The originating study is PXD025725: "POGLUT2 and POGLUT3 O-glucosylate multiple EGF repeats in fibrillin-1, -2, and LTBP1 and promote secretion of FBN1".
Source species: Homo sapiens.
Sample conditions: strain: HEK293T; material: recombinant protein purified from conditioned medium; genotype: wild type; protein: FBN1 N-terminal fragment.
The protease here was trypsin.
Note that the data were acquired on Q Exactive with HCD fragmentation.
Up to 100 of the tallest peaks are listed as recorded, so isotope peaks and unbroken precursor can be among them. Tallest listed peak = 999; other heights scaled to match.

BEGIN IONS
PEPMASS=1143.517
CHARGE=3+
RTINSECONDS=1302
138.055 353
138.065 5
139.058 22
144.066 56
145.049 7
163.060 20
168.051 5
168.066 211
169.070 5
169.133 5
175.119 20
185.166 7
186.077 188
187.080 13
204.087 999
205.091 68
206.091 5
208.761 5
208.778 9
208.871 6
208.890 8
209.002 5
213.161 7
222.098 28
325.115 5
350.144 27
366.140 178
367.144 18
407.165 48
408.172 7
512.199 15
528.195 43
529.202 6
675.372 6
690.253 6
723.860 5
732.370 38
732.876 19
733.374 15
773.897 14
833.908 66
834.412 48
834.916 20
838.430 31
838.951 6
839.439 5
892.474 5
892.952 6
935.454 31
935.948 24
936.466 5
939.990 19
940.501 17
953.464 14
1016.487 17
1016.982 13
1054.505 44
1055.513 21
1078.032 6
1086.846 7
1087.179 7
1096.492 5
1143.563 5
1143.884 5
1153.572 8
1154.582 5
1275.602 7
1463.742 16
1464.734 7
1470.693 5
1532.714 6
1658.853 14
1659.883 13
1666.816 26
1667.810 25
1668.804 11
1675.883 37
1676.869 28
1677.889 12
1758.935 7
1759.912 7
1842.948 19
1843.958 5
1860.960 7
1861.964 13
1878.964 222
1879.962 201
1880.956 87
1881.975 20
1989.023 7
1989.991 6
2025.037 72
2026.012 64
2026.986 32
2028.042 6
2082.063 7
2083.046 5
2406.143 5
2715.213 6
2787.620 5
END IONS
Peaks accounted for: HexNAc fragment oxonium = 138.055, HexNAc fragment oxonium isotope = 139.058, HexNAc fragment oxonium = 144.066, HexNAc-2H2O oxonium = 168.066, HexNAc-2H2O oxonium isotope = 169.070, y1 = 175.119, internal LV-CO = 185.166, HexNAc-H2O oxonium = 186.077, HexNAc-H2O oxonium isotope = 187.080, HexNAc oxonium = 204.087, HexNAc oxonium isotope = 205.091, HexNAc oxonium 2nd isotope = 206.091, internal LV = 213.161, HexHexNAc oxonium = 366.140, HexHexNAc oxonium isotope = 367.144, HexHexNAcFuc oxonium = 512.199, Hex2HexNAc oxonium = 528.195, Hex2HexNAc oxonium isotope = 529.202, y12^2 = 732.370, y12^2 isotope = 732.876, y12^2 2nd isotope = 733.374, y6 = 838.430, y6 isotope = 839.439, y7-H2O = 935.454, Y1^2 = 939.990, y7 = 953.464, y8 = 1054.505, y8 isotope = 1055.513, y12 = 1463.742, y12 isotope = 1464.734, Y0 = 1675.883, Y1 = 1878.964, Y1 isotope = 1879.962, Y1 2nd isotope = 1880.956, Y1 3rd isotope = 1881.975, Y1+Fuc = 2025.037
Top candidate: VLPVNVTDYC[+57.0215]QLVR, glycosylated (about 1753 Da of glycan, composition uncertain)
Probability correct: 90%